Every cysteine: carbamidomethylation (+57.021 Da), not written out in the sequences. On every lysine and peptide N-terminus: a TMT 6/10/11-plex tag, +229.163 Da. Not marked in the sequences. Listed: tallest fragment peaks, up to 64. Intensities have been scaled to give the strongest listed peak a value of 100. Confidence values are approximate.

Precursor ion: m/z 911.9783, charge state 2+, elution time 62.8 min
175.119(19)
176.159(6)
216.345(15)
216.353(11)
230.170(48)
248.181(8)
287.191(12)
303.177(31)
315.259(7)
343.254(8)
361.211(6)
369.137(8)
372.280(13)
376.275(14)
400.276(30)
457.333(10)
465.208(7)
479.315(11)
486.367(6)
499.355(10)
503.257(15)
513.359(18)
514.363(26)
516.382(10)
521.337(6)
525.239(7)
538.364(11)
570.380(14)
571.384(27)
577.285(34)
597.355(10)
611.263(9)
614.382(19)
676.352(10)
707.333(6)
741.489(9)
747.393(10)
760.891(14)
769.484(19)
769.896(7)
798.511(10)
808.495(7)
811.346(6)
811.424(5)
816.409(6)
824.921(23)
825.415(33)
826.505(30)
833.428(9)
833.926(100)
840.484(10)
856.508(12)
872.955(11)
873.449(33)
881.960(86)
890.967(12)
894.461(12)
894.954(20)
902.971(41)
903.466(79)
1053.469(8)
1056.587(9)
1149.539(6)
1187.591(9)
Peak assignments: y1 +R (175.119) | y2 +Q (303.177) | y4 +AE (503.257) | b1 +I (343.254) | b2 +R (499.355) | b3 +D (614.382) | b5 +LE (856.508) | b7 +AE (1056.587) | b11^2 (760.891) | b12^2 +Q (824.921) | b3-NH3 (597.355) | b12-NH3^2 (816.409) | a1 (315.259) | precursor-H2O^2 (902.971) | precursor-NH3^2 (903.466) | whole tag (230.170) | b12^2+i (825.415)
Candidate: IRDLEAELEAEQR + a sodium ion in place of a proton (+21.982 Da) (site open)
How sure: fairly confident, 90%

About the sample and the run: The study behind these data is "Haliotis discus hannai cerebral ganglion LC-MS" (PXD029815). Origin (species): Haliotis discus hannai. Recorded for this sample: run type: fraction series; material: cerebral ganglion; time of day: 00:00 (group D) and 12:00 (group L) mixed in TMT set. Proteolytic enzyme: trypsin. Data were collected with HCD fragmentation on LTQ FT.